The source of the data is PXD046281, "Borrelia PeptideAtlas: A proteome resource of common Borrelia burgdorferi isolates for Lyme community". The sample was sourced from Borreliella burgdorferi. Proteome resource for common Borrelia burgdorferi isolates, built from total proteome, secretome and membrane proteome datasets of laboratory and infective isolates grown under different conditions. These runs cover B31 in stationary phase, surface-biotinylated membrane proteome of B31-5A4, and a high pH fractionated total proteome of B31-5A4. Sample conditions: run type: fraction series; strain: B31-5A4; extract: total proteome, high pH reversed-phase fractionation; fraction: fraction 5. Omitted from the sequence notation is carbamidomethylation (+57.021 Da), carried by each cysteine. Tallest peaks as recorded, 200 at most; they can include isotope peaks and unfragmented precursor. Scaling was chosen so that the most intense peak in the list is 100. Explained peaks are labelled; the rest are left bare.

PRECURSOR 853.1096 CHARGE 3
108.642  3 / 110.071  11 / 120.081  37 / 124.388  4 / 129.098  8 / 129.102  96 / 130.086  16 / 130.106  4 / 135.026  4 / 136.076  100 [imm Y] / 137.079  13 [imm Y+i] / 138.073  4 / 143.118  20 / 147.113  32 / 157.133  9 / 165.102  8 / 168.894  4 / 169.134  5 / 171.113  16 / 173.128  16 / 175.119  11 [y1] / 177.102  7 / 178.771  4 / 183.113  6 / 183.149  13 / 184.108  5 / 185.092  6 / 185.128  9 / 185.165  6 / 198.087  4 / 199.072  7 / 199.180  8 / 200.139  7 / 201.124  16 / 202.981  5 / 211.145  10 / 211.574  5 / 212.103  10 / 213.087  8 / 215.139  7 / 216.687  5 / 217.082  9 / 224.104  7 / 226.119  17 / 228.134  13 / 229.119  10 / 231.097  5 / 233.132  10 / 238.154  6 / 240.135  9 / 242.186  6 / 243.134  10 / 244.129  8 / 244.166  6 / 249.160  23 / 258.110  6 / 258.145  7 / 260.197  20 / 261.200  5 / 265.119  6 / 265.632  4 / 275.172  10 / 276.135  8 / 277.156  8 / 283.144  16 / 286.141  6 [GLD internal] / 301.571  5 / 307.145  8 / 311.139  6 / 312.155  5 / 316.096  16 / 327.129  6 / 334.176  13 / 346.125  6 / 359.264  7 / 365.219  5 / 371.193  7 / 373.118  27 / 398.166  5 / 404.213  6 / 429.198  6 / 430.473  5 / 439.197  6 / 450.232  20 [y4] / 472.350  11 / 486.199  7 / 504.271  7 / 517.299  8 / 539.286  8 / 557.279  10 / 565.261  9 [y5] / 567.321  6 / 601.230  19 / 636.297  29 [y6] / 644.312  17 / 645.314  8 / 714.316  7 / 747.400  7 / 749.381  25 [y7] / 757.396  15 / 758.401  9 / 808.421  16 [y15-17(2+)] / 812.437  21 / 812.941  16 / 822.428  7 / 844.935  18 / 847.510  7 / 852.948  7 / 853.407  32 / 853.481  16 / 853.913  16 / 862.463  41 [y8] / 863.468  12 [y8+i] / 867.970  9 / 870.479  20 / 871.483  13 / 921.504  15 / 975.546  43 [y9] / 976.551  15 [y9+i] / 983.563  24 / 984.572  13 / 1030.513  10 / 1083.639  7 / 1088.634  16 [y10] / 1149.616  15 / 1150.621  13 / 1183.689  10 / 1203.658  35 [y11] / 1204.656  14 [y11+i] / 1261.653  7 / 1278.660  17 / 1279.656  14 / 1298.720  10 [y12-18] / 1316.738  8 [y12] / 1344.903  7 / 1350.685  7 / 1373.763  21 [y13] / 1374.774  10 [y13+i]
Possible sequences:
1) [Acetyl]-TIGEYYRQMGLDILLLADSTSR [90%]
Molecular formula: C112H181N29O37S
Monoisotopic mass: 2556.2894 Da
Precursor mass error: +6.9 ppm
Matched intensity: 26%